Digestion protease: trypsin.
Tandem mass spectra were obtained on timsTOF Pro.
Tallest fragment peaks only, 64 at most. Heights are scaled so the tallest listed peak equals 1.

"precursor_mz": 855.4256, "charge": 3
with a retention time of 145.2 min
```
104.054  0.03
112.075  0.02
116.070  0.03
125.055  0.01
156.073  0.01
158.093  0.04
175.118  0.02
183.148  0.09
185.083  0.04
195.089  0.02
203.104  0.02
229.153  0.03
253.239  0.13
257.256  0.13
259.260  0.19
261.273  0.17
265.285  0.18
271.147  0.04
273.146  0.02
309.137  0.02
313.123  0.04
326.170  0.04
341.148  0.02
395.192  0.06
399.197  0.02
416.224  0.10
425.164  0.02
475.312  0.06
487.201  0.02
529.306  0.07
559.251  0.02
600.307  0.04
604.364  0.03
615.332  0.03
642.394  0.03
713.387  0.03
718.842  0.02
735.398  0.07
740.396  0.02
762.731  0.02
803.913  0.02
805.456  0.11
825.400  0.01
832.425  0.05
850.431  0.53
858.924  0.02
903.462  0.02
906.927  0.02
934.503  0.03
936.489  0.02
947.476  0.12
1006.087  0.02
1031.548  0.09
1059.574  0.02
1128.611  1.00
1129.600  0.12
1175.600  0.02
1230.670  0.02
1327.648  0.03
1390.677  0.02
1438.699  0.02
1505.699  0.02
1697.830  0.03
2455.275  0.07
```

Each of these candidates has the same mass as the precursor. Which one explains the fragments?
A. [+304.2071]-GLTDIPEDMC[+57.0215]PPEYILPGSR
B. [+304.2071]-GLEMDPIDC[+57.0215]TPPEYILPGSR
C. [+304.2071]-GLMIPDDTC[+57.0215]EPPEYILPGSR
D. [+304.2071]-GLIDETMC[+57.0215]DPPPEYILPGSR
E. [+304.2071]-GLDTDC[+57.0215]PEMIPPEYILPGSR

The peptide is [+304.2071]-GLEMDPIDC[+57.0215]TPPEYILPGSR (B). Matched fragment ions of the b and y series: 9 for A, 15 for B, 9 for C, 9 for D and 9 for E.

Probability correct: 99%
Matched peaks: {"imm M": 104.054, "y1-NH3": 158.093, "y1": 175.118, "int(DPI)": 326.170, "y4-NH3": 399.197, "y4": 416.224, "b2": 475.312, "y5": 529.306, "b3": 604.364, "y11++": 615.332, "y6": 642.394, "int(PPEYIL)": 713.387, "b4": 735.398, "y7": 805.456, "b5-H2O": 832.425, "b5": 850.431, "y16-NH3++": 906.927, "y8": 934.503, "b6": 947.476, "y9": 1031.548, "y10": 1128.611, "b8": 1175.600, "y15-NH3": 1697.830}